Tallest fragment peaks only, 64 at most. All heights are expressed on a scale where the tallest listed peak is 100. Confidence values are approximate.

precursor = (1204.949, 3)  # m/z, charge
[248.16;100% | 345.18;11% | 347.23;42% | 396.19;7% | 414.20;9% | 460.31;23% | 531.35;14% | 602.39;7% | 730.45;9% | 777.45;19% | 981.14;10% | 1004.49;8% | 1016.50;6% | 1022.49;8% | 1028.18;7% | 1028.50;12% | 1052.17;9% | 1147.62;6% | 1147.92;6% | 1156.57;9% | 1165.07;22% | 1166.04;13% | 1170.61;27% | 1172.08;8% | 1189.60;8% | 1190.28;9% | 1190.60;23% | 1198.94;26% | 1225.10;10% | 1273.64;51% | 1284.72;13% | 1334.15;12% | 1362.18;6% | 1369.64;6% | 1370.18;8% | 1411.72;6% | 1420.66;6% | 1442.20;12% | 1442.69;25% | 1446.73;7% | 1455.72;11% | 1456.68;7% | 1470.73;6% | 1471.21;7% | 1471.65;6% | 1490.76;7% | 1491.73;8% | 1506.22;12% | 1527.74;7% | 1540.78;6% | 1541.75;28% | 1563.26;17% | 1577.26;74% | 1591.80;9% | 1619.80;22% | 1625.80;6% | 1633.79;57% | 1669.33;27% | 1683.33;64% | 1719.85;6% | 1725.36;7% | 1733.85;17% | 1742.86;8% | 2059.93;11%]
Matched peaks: {"248.16": "y2 +TK", "347.23": "y3 +V", "460.31": "y4 +L", "531.35": "y5 +A", "602.39": "y6 +A", "730.45": "y8 +GA", "1284.72": "y13", "777.45": "y15²⁺ +LR", "1170.61": "y24²⁺", "1540.78": "y31²⁺", "345.18": "b4", "1273.64": "b13", "1719.85": "b18", "2059.93": "b22", "1165.07": "b24²⁺ +LR", "1334.15": "b27²⁺ +PLQ", "1442.20": "b29²⁺ +SE", "1470.73": "b30²⁺ +G", "1506.22": "b31²⁺ +A", "1541.75": "b32²⁺ +A", "1577.26": "b33²⁺ +A", "1633.79": "b34²⁺ +L", "1683.33": "b35²⁺ +V", "1733.85": "b36²⁺ +T", "1625.80": "y33-H2O²⁺", "414.20": "b5-H2O", "1725.36": "b36-NH3²⁺", "1198.94": "precursor-H2O³⁺", "1442.69": "b29²⁺+i"}
ID: ATATSTTASPLRDGFGGQD(-h2o)GGELRPLQSEGAAALVTK (25%); else ATATSTTASPLRDGFGGQDGGE(-h2o)LRPLQSEGAAALVTK (10%); else anything else (65%)
Same sequence; the site is what is uncertain.
Observed mass: 3611.825 Da

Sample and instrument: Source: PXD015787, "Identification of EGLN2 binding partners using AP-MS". Species: Homo sapiens. Sample details: material: cell lysate GST pull-down; extract: GST affinity purification, tryptic peptides. Proteins were cut into peptides with trypsin. Instrument: Q Exactive (fragmentation by HCD).